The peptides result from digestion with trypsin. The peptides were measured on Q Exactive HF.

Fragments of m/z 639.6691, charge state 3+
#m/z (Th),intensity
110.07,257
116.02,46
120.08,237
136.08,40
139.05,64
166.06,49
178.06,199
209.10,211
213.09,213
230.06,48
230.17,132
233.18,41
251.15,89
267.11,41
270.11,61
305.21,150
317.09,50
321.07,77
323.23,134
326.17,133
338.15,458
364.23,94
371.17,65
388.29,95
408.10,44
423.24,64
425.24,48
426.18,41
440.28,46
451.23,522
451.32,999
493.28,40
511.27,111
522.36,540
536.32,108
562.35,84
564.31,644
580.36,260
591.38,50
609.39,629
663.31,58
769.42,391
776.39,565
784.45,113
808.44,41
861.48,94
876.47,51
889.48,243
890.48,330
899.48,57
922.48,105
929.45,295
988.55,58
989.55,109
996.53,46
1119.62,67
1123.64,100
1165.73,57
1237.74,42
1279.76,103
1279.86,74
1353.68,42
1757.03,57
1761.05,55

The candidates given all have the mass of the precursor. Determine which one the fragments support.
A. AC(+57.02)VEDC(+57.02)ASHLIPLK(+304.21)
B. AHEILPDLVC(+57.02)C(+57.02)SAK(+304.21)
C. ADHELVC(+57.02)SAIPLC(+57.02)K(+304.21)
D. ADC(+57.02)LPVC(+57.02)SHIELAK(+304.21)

Best fit: B
Matched b and y ions stand at 1 for A, 13 for B, 1 for C and 2 for D.

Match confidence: confident, 99%
Ion assignments: 110.07 immonium H; 209.10 b2; 213.09 PD internal; 267.11 HE internal; 305.21 cleaved tag; 321.07 C(+57.02)C(+57.02) internal; 326.17 LPD internal; 338.15 b3; 408.10 C(+57.02)C(+57.02)S internal; 423.24 a4; 425.24 PDLV internal; 451.23 b4; 451.32 y1; 493.28 HEIL internal; 522.36 y2; 536.32 a5; 564.31 b5; 591.38 y3-18; 609.39 y3; 769.42 y4; 776.39 b7; 861.48 a8; 889.48 b8; 929.45 y5; 988.55 b9; 1353.68 y9